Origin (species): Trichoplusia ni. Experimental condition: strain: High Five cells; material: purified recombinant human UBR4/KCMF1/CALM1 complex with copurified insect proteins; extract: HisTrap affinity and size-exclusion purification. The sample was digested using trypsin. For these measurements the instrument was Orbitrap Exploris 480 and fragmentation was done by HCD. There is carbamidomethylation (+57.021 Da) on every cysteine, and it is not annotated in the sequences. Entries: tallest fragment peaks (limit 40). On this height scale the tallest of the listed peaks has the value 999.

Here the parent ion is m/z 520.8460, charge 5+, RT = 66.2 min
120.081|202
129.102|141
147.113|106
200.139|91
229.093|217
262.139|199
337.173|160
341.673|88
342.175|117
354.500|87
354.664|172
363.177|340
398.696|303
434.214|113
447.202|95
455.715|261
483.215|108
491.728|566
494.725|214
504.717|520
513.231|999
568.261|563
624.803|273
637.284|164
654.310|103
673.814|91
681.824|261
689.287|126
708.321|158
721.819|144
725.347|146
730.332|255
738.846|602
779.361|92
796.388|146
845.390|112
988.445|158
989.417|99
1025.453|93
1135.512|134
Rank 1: [+43.0058]-HRPGYAANDVNNLFCLRCHDK (fairly confident, 85%) or something unlisted (doubtful, 15%)
Chemical formula: C109H166N38O33S2
Calculated mass: 2599.1921 Da
Error: +0.6 ppm
Share of listed intensity explained: 82%
Bonds covered: 13 of 20
Organism: Trichoplusia ni
Observed mass: 2599.194 Da
Order not shown by the fragments: H1-R2, P3-Y5, C15-H19
Peak labels:
120.081: Imm-F
129.102: y1-H2O
147.113: y1
229.093: internal NN
262.139: y2
337.173: b2
342.175: internal NNL
354.664: b6-NH3^2
363.177: b6^2
398.696: b7^2
447.202: b8-NH3^2
455.715: b8^2
494.725: y7^2
504.717: b9-NH3^2
513.231: b9^2
568.261: y8^2
624.803: y9^2
637.284: b5-NH3
654.310: b5
681.824: y10^2
708.321: b6-NH3
725.347: b6
730.332: y11-NH3^2
738.846: y11^2
779.361: b7-NH3
796.388: b7
988.445: y7
1025.453: b9
1135.512: y8